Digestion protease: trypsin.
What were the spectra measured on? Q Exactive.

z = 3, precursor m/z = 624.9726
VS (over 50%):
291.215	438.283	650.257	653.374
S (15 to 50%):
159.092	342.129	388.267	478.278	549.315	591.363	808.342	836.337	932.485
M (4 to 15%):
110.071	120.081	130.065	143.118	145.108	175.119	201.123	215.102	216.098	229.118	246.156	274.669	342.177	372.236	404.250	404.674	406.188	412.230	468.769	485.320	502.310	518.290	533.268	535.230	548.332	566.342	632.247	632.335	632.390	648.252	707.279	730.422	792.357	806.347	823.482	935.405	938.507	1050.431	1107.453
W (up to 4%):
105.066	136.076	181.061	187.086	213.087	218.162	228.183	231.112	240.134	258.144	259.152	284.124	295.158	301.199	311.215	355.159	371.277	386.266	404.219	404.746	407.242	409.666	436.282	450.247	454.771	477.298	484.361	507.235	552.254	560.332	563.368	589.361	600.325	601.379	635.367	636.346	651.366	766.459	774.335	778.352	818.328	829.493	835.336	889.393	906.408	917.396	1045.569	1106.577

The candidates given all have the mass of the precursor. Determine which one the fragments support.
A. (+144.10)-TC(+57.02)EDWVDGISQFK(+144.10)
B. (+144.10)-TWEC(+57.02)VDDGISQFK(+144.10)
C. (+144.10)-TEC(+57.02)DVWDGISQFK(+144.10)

Candidate A: (+144.10)-TC(+57.02)EDWVDGISQFK(+144.10). The counts of b and y ions that match are 15 for A, 11 for B and 13 for C.

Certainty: very high
What each peak is: 291.215: y1 | 438.283: y2 | 566.342: y3 | 653.374: y4 | 766.459: y5 | 823.482: y6 | 938.507: y7 | 246.156: b1 | 406.188: b2 | 535.230: b3 | 650.257: b4 | 836.337: b5 | 935.405: b6 | 1050.431: b7 | 1107.453: b8 | 548.332: y3-H2O | 549.315: y3-NH3 | 635.367: y4-H2O | 636.346: y4-NH3 | 632.247: b4-H2O | 818.328: b5-H2O | 917.396: b6-H2O | 218.162: a1 | 507.235: a3 | 808.342: a5 | 201.123: int. IS | 215.102: int. VD | 216.098: int. SQ | 240.134: int. GIS-H2O | 258.144: int. GIS | 120.081: immonium F | 159.092: immonium W | 145.108: intact tag